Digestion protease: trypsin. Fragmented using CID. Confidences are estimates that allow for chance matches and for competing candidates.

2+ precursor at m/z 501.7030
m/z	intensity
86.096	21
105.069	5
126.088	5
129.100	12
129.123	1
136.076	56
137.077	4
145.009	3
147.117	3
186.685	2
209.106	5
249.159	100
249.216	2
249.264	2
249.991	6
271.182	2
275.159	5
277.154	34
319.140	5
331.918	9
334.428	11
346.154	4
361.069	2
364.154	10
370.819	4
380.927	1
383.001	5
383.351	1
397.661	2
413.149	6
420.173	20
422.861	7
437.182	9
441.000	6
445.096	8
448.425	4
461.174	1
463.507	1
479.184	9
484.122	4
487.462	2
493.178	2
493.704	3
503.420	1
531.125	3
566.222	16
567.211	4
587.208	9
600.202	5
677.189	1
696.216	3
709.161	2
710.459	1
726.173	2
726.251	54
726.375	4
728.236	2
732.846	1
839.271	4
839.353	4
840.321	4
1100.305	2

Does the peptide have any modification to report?
Yes; carbamidomethylation on C3 and carbamidomethylation on C6.

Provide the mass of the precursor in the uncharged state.
(m/z − 1.00728) × 2 = 1001.391 Da.

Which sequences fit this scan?
YIC[Carbamidomethyl]SDC[Carbamidomethyl]GK
Est. probability: 95%

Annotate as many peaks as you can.
immonium L/I 86.10
immonium Y 136.08
a2 249.16
b2 277.15
y3-H2O 346.15
y7(2+) 420.17
b3 437.18
y4-H2O 461.17
y4 479.18
y5 566.22
y6 726.25

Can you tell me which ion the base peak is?
For m/z 249.159, the assignment is a2: the first 2 residues (YI), charge 1+, minus CO.

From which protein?
Large ribosomal subunit protein eL42 (rpl44E, I3R2C4), residues 70 to 77.

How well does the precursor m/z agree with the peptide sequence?
-3.2 ppm, based on a calculated m/z of 501.7046.